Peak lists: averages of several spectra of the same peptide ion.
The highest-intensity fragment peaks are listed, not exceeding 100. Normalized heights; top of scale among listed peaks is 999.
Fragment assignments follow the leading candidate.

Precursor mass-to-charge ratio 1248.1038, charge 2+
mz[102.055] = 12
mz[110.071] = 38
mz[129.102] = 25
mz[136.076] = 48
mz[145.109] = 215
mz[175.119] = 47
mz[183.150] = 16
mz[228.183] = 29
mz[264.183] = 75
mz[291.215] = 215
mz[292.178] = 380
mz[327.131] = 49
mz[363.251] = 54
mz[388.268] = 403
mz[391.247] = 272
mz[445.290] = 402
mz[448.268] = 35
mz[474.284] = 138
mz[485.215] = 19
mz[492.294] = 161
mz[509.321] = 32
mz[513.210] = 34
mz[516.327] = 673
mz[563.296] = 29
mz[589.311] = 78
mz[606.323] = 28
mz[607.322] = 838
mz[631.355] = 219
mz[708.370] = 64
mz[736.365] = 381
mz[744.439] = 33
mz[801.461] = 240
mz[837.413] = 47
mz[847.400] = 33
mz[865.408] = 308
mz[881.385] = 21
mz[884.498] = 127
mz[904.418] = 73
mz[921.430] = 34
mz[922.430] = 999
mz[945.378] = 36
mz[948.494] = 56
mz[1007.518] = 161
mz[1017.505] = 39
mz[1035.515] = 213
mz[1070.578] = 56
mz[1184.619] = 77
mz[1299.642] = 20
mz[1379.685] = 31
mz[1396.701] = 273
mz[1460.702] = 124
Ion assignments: 102.055 Imm-E, 145.109 whole tag, 264.183 a1, 291.215 y1, 292.178 b1, 327.131 internal PDN, 363.251 a2, 388.268 y2, 391.247 b2, 445.290 y3, 474.284 b3-18, 492.294 b3, 513.210 internal PDNW, 516.327 y4, 589.311 b4-18, 607.322 b4, 631.355 y5, 708.370 a5, 736.365 b5, 744.439 y6, 801.461 y7, 837.413 a6, 847.400 b6-18, 865.408 b6, 884.498 y8-64, 904.418 b7-18, 922.430 b7, 948.494 y8, 1007.518 a8, 1017.505 b8-18, 1035.515 b8, 1070.578 y9-64, 1184.619 y10-64, 1299.642 y11-64, 1396.701 y12-64, 1460.702 y12
Interpretation: (+144.10)-FVTDEEGIPDNWM(+15.99)GLDAGPK(+144.10), very high, 98%
Chemical formula: C105[13C]6H167N25[15N]2O36S
Monoisotopic mass: 2494.1930 Da
Cleavages seen: 16 of 19
Protein: Phosphoglycerate kinase (PGK, P27362)
Taxon: Plasmodium falciparum
Order not fixed by the main ion series: P9-W12

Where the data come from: Material from Plasmodium falciparum was analysed. Method used for fragmentation: HCD.